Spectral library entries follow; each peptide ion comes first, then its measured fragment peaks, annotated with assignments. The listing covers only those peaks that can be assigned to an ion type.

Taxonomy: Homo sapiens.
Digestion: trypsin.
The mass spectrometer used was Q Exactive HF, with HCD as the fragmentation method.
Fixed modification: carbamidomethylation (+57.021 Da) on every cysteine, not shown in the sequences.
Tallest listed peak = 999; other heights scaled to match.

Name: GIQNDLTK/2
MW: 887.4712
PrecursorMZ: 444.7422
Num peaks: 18
84.044 161 imm. Q-17
84.081 245 imm. K-17
86.096 721 imm. L/I
88.039 20 imm. D
101.071 138 imm. Q
129.102 161 y1-18
130.086 86 y1-17
143.118 999 a2
147.112 172 y1
171.113 121 b2
248.160 97 y2
358.137 23 internal QND
361.245 40 y3
476.269 36 y4
590.312 92 y5
700.361 68 y6-18
701.349 165 y6-17
718.371 142 y6
Match probability: 99%